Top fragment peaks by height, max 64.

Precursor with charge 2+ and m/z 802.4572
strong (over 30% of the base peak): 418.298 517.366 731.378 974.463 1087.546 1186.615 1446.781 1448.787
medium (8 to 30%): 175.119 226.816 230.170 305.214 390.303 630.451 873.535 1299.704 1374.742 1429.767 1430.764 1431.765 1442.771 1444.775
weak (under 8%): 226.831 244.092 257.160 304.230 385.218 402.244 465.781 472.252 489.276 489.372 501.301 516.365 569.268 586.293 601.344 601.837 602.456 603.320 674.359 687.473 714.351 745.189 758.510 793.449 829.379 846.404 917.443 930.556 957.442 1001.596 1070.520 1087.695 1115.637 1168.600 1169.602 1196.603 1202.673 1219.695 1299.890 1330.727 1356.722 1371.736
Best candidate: (tmtpro)-LVIGADGANSQVR - 0.99
PTMs: a TMTpro tag on the N-terminus
Formula: C62[13C]7H119N19[15N]2O22
Calculated mass: 1602.9014 Da
Explained intensity: 63%
Backbone bonds with an ion: 12 of 12
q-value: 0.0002
Order taken from the database: none
Fragment ions: 731.378: y7, 418.298: b1, 517.366: b2, 1186.615: y12, 974.463: y10, 1087.546: y11, 873.535: b6, 390.303: a1, 630.451: b3, 175.119: y1, 305.214: tag ion, 758.510: b5, 687.473: b4, 846.404: y8, 917.443: y9, 1001.596: b8, 793.449: precursor-H2O 2+, 489.372: a2, 930.556: b7, 489.276: y4, 586.293: y5-NH3, 957.442: y10-NH3, 829.379: y8-NH3, 714.351: y7-NH3, 257.160: y2-NH3, 603.320: y5, 1115.637: b9, 1330.727: b11, 1169.602: y12-H2O isotope, 1070.520: y11-NH3, 1202.673: b10, 674.359: y6, 602.456: a3, 1168.600: y12-H2O, 385.218: y3-NH3, 244.092: internal GAD, 472.252: y4-NH3, 402.244: y3

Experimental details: The proteins underwent trypsin digestion. Instrument: Orbitrap Fusion Lumos.